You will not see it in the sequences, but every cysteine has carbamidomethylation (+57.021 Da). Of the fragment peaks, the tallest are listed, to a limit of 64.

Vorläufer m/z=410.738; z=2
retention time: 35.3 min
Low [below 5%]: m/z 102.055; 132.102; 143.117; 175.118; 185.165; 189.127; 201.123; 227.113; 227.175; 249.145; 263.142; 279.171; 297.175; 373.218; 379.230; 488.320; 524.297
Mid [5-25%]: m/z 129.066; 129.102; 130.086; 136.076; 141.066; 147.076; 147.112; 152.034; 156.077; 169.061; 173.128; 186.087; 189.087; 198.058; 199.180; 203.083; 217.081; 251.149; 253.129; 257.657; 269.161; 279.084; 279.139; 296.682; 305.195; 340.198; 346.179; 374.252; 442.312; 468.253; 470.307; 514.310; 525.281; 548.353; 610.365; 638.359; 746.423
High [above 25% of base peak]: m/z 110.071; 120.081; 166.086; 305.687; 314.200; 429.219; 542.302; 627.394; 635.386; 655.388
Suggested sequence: GQSRLIF
Confidence: 99%
Mods: none; Chemical formula: C37H61N11O10; Explained intensity: 58%; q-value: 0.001; Observed mass: 819.461 Da
Ions assigned:
imm(F): 120.081
y1: 166.086
b2-NH3: 169.061
b2: 186.087
internal-LI-CO: 199.180
internal-LI: 227.175
b5-NH3 2+: 263.142
y2: 279.171
y6-H2O 2+: 373.218
b4: 429.219
internal-SRLI: 470.307
a5: 514.310
b5-H2O: 524.297
b5-NH3: 525.281
b5: 542.302
y4: 548.353
a6: 627.394
y5: 635.386
b6-NH3: 638.359
b6: 655.388
y6-NH3: 746.423

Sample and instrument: Experimental condition: run type: standard; material: synthetic tryptic peptide pool. The instrument was Orbitrap Fusion ETD, and the fragmentation method was HCD. These are synthetic peptides, not a digest.